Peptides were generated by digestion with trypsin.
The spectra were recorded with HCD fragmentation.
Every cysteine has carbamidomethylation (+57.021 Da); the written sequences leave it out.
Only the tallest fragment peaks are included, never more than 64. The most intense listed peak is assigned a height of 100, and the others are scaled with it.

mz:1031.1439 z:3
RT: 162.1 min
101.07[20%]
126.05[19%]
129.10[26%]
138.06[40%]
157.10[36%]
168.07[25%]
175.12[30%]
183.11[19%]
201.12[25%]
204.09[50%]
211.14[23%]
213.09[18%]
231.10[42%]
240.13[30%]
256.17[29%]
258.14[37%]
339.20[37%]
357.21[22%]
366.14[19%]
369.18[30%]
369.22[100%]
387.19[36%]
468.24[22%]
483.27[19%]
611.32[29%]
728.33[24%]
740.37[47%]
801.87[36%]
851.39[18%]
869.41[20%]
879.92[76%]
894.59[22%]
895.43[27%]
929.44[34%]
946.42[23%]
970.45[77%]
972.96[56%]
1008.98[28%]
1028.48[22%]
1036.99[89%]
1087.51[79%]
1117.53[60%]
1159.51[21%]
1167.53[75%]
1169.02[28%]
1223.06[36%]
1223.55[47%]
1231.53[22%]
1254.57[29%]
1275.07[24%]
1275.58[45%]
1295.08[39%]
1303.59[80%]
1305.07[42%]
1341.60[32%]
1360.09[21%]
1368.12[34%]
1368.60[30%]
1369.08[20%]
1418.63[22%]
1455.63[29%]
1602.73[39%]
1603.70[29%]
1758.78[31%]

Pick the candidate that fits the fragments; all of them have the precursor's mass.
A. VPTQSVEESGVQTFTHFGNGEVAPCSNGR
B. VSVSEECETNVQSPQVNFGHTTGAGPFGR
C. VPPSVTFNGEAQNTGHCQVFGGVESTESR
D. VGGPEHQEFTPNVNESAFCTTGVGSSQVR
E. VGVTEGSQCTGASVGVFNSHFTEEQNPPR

Chosen: E (VGVTEGSQCTGASVGVFNSHFTEEQNPPR).

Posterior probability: 99%
Explained peaks:
y3	369.22
y19++	1036.99
y24++	1303.59
y20++	1087.51
y8	970.45
y15++	879.92
y21++	1167.53
y9	1117.53
y17++	972.96
y6	740.37
internal TE	231.10
b25++	1305.07
y24-NH3++	1295.08
y13	1602.73
internal GVT	258.14
b4-H2O	339.20
y13++	801.87
b2	157.10
internal GVTE	387.19
y22-NH3++	1223.06
y16++	929.44
y25++	1368.12
y11	1341.60
internal GVT-H2O	240.13
y1	175.12
y12	1455.63
y5	611.32
y10	1254.57
b3	256.17
a2	129.10
internal VT	201.12
y23++	1275.07
y12++	728.33
y19-NH3++	1028.48
b4	357.21
y26++	1418.63
b5-H2O	468.24
immonium Q	101.07
y7	869.41
y4	483.27
internal VT-H2O	183.11
internal TE-H2O	213.09
y14++	851.39